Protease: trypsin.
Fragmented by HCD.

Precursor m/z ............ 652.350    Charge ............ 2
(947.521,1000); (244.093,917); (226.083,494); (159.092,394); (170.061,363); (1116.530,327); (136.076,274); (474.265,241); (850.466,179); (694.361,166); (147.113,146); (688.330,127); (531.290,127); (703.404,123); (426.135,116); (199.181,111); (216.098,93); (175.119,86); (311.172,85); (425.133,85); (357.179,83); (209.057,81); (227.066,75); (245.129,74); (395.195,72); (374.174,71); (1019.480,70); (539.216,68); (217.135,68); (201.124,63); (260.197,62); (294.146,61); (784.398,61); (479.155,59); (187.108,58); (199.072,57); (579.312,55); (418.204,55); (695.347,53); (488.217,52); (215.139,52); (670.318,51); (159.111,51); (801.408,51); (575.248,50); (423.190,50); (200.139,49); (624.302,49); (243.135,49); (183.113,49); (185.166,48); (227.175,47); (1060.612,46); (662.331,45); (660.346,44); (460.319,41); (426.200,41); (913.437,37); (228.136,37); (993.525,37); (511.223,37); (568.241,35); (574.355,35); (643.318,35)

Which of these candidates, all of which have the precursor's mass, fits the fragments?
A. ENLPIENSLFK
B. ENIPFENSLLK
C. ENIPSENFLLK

Option B.

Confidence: 0.99
Fragment annotation: 147.113 = y_1 | 183.113 = SL-H2O internal | 199.181 = LL-CO internal | 200.139 = NI-CO internal | 201.124 = SL internal | 216.098 = a_2 | 217.135 = PF-CO internal | 226.083 = b_2-H2O | 227.066 = b_2-NH3 | 227.175 = LL internal | 228.136 = NI internal | 244.093 = b_2 | 245.129 = PF internal | 260.197 = y_2 | 357.179 = b_3 | 374.174 = PFE internal | 460.319 = y_4 | 474.265 = y_8^2+ | 488.217 = PFEN internal | 574.355 = y_5 | 575.248 = PFENS internal | 579.312 = y_10-NH3^2+ | 688.330 = PFENSL internal | 703.404 = y_6 | 850.466 = y_7 | 947.521 = y_8 | 1060.612 = y_9